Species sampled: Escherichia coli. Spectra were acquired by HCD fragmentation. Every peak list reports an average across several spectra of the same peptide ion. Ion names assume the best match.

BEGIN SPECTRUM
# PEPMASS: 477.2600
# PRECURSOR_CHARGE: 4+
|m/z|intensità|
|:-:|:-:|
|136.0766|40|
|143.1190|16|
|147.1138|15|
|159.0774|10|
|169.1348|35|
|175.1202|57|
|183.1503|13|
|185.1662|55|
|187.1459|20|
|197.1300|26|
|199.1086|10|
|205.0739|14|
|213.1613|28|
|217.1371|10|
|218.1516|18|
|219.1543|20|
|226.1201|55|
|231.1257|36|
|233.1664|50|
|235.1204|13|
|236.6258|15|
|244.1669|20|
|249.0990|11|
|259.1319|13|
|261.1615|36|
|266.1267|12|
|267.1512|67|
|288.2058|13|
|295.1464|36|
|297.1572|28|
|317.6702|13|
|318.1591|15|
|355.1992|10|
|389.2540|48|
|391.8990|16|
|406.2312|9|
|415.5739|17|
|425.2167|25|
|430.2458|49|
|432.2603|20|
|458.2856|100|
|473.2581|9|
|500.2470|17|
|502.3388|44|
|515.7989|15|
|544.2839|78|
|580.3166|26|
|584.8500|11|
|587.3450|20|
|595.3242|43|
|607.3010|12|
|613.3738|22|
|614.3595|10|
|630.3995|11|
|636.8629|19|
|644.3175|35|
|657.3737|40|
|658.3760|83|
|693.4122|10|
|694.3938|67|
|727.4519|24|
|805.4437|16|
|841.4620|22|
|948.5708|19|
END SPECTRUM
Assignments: 175.1202 is y1 +R; 288.2058 is y2 +I; 389.2540 is y3 +T; 502.3388 is y4 +L; 630.3995 is y5 +Q; 727.4519 is y6 +P; 415.5739 is y10+++; 613.3738 is y5-NH3; 644.3175 is b6-H2O; 500.2470 is b9-NH3++; 136.0766 is Y immonium
Candidate peptides: {"E(pyro)DAVKHPEKYPQLTIR": 0.90}
PTMs: cyclisation to pyroglutamate on E1
Molecular formula: C86H136N24O25
Theoretical neutral mass: 1905.0108 Da
Cleavages seen: 7 of 15
Protein's organism: Escherichia coli
Residues the ladder does not order: E1-H6, P7-Y10